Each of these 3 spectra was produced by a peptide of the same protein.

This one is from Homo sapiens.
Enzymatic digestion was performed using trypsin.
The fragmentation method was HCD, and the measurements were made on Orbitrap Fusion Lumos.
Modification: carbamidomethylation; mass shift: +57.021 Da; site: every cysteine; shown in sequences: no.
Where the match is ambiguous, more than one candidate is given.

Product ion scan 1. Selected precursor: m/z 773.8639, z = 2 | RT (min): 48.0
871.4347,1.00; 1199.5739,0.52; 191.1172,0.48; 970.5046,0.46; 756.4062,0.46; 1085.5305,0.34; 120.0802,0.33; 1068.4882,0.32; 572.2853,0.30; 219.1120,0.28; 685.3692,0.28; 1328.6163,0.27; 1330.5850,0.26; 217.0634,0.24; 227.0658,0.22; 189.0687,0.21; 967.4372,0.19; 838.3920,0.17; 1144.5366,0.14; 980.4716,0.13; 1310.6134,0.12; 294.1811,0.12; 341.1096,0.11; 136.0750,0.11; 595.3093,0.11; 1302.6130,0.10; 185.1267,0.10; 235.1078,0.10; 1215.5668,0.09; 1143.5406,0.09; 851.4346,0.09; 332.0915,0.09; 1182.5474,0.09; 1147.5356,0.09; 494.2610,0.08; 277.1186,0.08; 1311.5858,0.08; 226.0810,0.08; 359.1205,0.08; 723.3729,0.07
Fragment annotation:
185.13	y1 +R(+10)
572.29	y4 +CNL
685.37	y5 +L
756.41	y6 +A
871.43	y7 +D
970.50	y8 +V
1085.53	y9 +D
1199.57	y10 +N
1328.62	y11 +E
219.11	b2 +AF
1182.55	y10-NH3
1310.61	y11-H2O
1311.59	y11-NH3
191.12	a2
277.12	int. FE
341.11	int. END-H2O
359.12	int. END
120.08	imm(F)
Putative peptide: AFENDVDALCNLR(+10)
ID confidence: 0.99

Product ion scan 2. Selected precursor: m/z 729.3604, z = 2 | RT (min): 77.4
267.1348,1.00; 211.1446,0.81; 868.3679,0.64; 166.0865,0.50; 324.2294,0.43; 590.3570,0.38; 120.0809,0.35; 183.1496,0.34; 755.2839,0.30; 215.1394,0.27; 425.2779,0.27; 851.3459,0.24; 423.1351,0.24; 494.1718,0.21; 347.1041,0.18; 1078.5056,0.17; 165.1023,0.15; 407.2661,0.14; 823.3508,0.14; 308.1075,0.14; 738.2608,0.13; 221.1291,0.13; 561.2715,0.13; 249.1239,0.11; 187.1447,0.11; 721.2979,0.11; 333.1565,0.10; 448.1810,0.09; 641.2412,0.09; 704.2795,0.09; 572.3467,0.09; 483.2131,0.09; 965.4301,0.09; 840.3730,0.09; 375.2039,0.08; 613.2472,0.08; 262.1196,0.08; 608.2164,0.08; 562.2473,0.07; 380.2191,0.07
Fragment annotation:
166.09	y1 +F
267.13	y2 +T
380.22	y3 +I
590.36	y5 +PL
308.11	b2 +FC
423.14	b3 +D
494.17	b4 +A
641.24	b5 +F
755.28	b6 +N
868.37	b7 +I
965.43	b8 +P
1078.51	b9 +L
249.12	y2-H2O
572.35	y5-H2O
738.26	b6-NH3
851.35	b7-NH3
613.25	a5
840.37	a7
183.15	int. IP-CO
187.14	int. IT-CO
211.14	int. IP
215.14	int. IT
262.12	int. FN
324.23	int. IPL
333.16	int. AFN
347.10	int. CDA
375.20	int. FNI
425.28	int. PLIT
448.18	int. DAFN
120.08	imm(F)
Putative peptide: FCDAFNIPLITF
ID confidence: 0.99

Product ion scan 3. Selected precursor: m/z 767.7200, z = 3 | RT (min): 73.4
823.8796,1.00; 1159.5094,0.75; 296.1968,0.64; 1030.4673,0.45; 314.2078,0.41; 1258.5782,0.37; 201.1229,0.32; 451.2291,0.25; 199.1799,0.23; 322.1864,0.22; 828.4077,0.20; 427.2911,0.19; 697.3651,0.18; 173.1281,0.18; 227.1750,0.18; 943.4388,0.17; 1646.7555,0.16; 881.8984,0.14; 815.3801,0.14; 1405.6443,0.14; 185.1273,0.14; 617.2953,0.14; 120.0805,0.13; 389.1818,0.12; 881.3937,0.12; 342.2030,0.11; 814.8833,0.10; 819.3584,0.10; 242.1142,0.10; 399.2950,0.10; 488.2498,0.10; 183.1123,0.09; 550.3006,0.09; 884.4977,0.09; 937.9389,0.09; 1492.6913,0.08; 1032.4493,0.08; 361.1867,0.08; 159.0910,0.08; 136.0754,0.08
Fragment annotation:
185.13	y1 +R(+10)
322.19	y2 +H
451.23	y3 +E
550.30	y4 +V
697.37	y5 +F
828.41	y6 +M
943.44	y7 +D
1030.47	y8 +S
1159.51	y9 +E
1258.58	y10 +V
1405.64	y11 +F
1492.69	y12 +S
1646.76	y14 +PG
823.88	y14(2+)
881.39	y15(2+) +D
937.94	y16(2+) +L
201.12	b2 +IS
314.21	b3 +L
427.29	b4 +L
183.11	b2-H2O
296.20	b3-H2O
173.13	a2
399.30	a4
199.18	int. LL-CO
227.18	int. LL
242.11	int. PGS
342.20	int. LLD
389.18	int. PGSF
488.25	int. PGSFV
617.30	int. PGSFVE
120.08	imm(F)
881.90	y15(2+)+i
Putative peptide: ISLLLDPGSFVESDMFVEHR(+10)
ID confidence: 0.99

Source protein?
Propionyl-CoA carboxylase beta chain, mitochondrial (PCCB, P05166).

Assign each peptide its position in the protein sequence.
ISLLLDPGSFVESDMFVEHR (70-89), AFENDVDALCNLR (260-272), FCDAFNIPLITF (380-391).

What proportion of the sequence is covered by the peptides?
8%, that is 45 of 539 residues.